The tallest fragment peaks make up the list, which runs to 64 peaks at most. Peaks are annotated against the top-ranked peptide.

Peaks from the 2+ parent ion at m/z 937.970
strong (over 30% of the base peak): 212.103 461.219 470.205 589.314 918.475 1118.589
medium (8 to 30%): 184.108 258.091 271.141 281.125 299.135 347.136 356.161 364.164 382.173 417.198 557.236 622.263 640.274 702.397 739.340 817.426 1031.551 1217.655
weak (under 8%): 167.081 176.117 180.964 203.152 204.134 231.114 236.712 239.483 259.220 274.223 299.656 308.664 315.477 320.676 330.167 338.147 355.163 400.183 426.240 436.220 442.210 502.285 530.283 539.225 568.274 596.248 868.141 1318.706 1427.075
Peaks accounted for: y2 +GK = 204.134, y3 +C(cam) = 364.164, y4 +P = 461.219, y5 +K = 589.314, y6 +I = 702.397, y7 +D = 817.426, y8 +T = 918.475, y9 +I = 1031.551, y10 +S = 1118.589, y11 +V = 1217.655, y12 +T = 1318.706, b3 +(pyro)-QFP = 356.161, b4 +N = 470.205, b5 +S = 557.236, y3-NH3 = 347.136, b3-H2O = 338.147, b5-H2O = 539.225, b6-H2O = 640.274, b7-H2O = 739.340, a2 = 231.114, a4 = 442.210, int(PN-CO) = 184.108, int(PN) = 212.103, int(PC(cam)) = 258.091, int(PNS-H2O) = 281.125, int(PNS) = 299.135, int(ITD) = 330.167, int(PNST) = 400.183, int(SITD) = 417.198
Possible identities: {"(pyro)-QFPNSTVSITDIKPC(cam)GK": "very high"}
Modifications: cyclisation to pyroglutamate on the N-terminus and carbamidomethylation on C15
Matched intensity: 79%
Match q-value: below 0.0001
Organism: Flavobacterium johnsoniae
Order not fixed by the main ion series: Q1-P3, G16-K17

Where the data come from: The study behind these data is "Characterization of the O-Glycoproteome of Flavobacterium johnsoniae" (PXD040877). The analysed material came from Flavobacterium johnsoniae UW101. The sample: strain: UW101; extract: SDS-PAGE gel bands, trypsin digest. Digestion of the proteins employed trypsin. The data come from Orbitrap Fusion Lumos.